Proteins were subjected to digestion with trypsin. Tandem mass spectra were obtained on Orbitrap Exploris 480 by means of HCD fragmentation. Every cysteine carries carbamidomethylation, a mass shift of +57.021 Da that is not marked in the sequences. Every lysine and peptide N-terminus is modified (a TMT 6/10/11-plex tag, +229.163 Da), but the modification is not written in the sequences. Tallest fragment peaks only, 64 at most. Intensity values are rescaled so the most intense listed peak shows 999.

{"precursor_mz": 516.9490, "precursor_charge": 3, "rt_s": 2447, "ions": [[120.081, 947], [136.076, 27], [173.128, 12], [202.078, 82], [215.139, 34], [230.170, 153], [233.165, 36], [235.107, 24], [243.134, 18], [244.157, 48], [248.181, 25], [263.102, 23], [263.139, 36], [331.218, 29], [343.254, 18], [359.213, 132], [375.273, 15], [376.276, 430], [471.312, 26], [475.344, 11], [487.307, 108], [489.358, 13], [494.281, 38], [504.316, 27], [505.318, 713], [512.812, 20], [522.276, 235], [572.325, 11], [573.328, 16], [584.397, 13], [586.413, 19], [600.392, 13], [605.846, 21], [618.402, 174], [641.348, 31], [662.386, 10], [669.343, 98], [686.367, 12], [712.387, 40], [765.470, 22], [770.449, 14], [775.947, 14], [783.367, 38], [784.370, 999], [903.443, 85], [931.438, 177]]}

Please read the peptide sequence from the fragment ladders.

The precursor appears at m/z 516.9490 with charge 3+; its neutral mass is 1547.825 Da.

y series, reading in from the C-terminus, initial value water plus a proton (19.018):
y1 376.276: +357.258 = K(+229.16)
y2 505.318: +129.042 = E
y3 618.402: +113.084 = L/I
y4 765.470: +147.068 = F
The whole peptide (MH+) lies 783.36 above the last y ion, matching an unassigned stretch

b series read N-terminus first; origin at a proton (1.007):
b1 359.213: +358.206 = E with the terminal +229.16
b2 522.276: +163.063 = Y
b3 669.343: +147.067 = F
b4 784.370: +115.027 = D
b5 931.438: +147.068 = F
Mass difference, last b ion to MH+ minus H2O: 599.38 = an unassigned stretch

The matched peptide is EYFDFLEK, calculated mass 1547.828 Da. The masses do not tell L from I, so that choice is not read from the ladders.

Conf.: near certain, 99%
Assignments: 376.28 = y1, 505.32 = y2, 618.40 = y3, 765.47 = y4, 359.21 = b1, 522.28 = b2, 669.34 = b3, 784.37 = b4, 931.44 = b5, 487.31 = y2-H2O, 244.16 = y2-H2O 2+, 600.39 = y3-H2O, 331.22 = a1, 494.28 = a2, 641.35 = a3, 903.44 = a5, 215.14 = int LE-CO, 235.11 = int FD-CO, 243.13 = int LE, 263.10 = int FD, 120.08 = F immonium, 136.08 = Y immonium, 230.17 = tag ion